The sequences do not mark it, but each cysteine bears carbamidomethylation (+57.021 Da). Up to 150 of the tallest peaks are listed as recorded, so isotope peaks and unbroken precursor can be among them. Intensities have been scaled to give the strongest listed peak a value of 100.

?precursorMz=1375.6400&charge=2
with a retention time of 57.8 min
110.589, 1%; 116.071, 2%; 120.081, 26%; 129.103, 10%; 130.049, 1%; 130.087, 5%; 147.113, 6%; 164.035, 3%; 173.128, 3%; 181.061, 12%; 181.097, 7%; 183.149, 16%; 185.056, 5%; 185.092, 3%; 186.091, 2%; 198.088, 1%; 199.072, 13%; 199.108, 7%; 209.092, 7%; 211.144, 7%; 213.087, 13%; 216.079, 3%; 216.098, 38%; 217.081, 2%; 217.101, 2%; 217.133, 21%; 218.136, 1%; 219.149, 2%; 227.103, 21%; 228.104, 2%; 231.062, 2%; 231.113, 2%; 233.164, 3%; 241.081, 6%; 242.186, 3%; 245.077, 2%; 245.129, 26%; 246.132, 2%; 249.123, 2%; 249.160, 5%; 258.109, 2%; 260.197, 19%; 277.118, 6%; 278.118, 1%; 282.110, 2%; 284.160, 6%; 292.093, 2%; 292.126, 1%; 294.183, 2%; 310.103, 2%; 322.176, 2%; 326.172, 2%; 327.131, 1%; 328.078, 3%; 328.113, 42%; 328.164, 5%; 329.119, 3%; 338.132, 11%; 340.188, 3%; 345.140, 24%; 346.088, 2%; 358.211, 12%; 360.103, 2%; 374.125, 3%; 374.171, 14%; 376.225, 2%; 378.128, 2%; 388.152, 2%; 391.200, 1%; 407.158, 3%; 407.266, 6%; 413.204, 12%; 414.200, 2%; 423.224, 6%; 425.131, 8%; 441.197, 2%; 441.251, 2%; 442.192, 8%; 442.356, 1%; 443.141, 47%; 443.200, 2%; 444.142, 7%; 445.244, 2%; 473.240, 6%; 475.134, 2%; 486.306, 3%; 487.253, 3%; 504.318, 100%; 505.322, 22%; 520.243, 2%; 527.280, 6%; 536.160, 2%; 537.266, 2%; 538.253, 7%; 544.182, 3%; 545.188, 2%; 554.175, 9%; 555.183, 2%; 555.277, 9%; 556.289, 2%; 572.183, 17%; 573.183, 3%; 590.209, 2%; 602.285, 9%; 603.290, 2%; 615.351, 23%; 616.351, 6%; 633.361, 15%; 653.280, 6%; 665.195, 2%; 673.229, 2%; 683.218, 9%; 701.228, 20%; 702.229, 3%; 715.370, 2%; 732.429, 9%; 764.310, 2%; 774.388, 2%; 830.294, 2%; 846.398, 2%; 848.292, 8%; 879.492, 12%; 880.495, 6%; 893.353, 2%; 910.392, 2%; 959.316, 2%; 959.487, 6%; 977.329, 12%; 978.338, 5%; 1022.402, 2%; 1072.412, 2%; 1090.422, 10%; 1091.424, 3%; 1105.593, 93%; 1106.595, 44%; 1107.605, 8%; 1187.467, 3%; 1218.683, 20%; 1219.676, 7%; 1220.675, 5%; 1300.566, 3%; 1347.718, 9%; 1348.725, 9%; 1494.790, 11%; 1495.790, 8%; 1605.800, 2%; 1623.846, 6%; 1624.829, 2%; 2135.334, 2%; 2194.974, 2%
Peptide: SQEPLPDDDEEFELPEFVEPFLK selected as M+1
ID confidence: probable, 90%
Competing matches: nothing close
Calculated monoisotopic mass: 2748.2694 Da
Cleavages seen: 15 of 22
Source protein: Pre-mRNA-processing-splicing factor 8 (PRPF8, Q6P2Q9)
Observed mass: 2749.265 Da (M+1 peak)
What each peak is:
- imm(F), 120.081
- y1-H2O, 129.103
- y1-NH3, 130.087
- y1, 147.113
- internal-PL-CO, 183.149
- internal-PD-CO, 185.092
- b2-H2O, 198.088
- b2-NH3, 199.072
- internal-EP-CO, 199.108
- internal-EP-H2O, 209.092
- internal-PL, 211.144
- internal-PD, 213.087
- b2, 216.098
- internal-DE-CO, 217.081
- b2 isotope, 217.101
- internal-PF-CO, 217.133
- internal-PF-CO isotope, 218.136
- internal-EP, 227.103
- internal-EP isotope, 228.104
- internal-DD, 231.062
- y2-H2O, 242.186
- internal-DE, 245.077
- internal-PF, 245.129
- internal-PF isotope, 246.132
- internal-EF-CO, 249.123
- internal-QE, 258.109
- y2, 260.197
- internal-EF, 277.118
- internal-EF isotope, 278.118
- internal-EPL-H2O, 322.176
- internal-LPD, 326.172
- b3-H2O, 327.131
- b3-NH3, 328.113
- b3-NH3 isotope, 329.119
- internal-EPL, 340.188
- b3, 345.140
- internal-DDD, 346.088
- internal-PFL, 358.211
- internal-DDE, 360.103
- internal-PEF, 374.171
- y3, 407.266
- a4, 414.200
- internal-PLPD, 423.224
- internal-LPDD, 441.197
- b4, 442.192
- internal-PDDD, 443.141
- internal-PDDD isotope, 444.142
- internal-PEFV, 473.240
- internal-DDDE, 475.134
- y4-H2O, 486.306
- internal-FELP, 487.253
- y4, 504.318
- y4 isotope, 505.322
- a5, 527.280
- b5-H2O, 537.266
- b5-NH3, 538.253
- b5, 555.277
- internal-PDDDE, 572.183
- internal-PDDDE isotope, 573.183
- internal-PEFVE, 602.285
- internal-PEFVE isotope, 603.290
- y5-H2O, 615.351
- y5-H2O isotope, 616.351
- y5, 633.361
- internal-PLPDDD, 653.280
- internal-PDDDEE, 701.228
- internal-PDDDEE isotope, 702.229
- y6, 732.429
- y7, 879.492
- y7 isotope, 880.495
- y9, 1105.593
- y9 isotope, 1106.595
- y9 2nd isotope, 1107.605
- y10, 1218.683
- y10 isotope, 1219.676
- y10 2nd isotope, 1220.675
- y11, 1347.718
- y11 isotope, 1348.725
- y12, 1494.790
- y12 isotope, 1495.790

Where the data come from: The biological material was derived from Homo sapiens. The digesting enzyme was trypsin. Fragmentation type: HCD.